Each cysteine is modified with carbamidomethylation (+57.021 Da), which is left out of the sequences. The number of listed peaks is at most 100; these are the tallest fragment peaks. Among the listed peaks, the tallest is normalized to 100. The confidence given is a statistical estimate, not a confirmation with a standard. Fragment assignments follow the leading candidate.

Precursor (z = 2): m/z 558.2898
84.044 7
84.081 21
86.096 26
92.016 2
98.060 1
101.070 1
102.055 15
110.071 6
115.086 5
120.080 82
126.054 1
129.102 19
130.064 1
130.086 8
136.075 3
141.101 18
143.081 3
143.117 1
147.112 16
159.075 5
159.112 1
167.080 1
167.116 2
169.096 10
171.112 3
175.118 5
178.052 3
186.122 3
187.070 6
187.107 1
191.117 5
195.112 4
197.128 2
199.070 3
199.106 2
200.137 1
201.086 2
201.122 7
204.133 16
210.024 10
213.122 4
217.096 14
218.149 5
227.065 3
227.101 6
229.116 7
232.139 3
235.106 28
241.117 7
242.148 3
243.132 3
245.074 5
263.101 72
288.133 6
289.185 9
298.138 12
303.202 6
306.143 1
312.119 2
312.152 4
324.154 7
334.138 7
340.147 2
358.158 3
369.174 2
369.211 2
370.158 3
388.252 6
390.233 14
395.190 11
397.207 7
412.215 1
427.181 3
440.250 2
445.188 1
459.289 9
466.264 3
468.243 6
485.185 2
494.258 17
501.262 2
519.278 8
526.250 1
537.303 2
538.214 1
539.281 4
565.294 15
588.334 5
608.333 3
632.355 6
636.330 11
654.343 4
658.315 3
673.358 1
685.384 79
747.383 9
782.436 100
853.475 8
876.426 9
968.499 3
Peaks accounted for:
84.044 imm. E-18
84.081 imm. K-17
102.055 imm. E
115.086 internal AA-28
120.080 imm. F
129.102 y_1-18
130.086 y_1-17
141.101 internal AP-28
143.081 internal AA
143.117 internal AV-28
147.112 y_1
159.075 internal DA-28
167.116 internal PP-28
169.096 internal AP
171.112 internal AV
187.070 internal DA
195.112 internal PP
199.106 internal PE-28
200.137 y_2-18
201.086 internal EA
201.122 y_2-17
218.149 y_2
227.101 internal PE
235.106 a_2
242.148 internal AVA
263.101 b_2
289.185 y_3
298.138 internal PEA
306.143 a_3
324.154 internal PPE
334.138 b_3
388.252 y_4
395.190 internal APPE
397.207 internal PEAV
459.289 y_5
468.243 internal PEAVA
494.258 internal PPEAV
539.281 internal PEAVAA
565.294 internal PPEAVA
588.334 y_6
685.384 y_7
782.436 y_8
853.475 y_9
968.499 y_10
Proposed peptide: FDAPPEAVAAK (secure)
Mods: none | Chemical formula: C51H78N12O16 | Monoisotopic mass: 1114.5659 Da | Precursor mass error: -0.7 ppm | Explained intensity: 72% | Bond coverage: 10 of 10 | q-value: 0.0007 | Protein match: Secretoglobin family 1D member 2 (SCGB1D2, O95969)

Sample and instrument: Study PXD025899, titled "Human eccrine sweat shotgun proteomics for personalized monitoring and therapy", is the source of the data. The sample comes from Homo sapiens. Sample details: material: eccrine sweat; clinical group: healthy. The proteins were cleaved with trypsin. Instrument: Q Exactive Plus. Processing: isotope clusters collapsed and converted to charge 1; other peaks left as measured.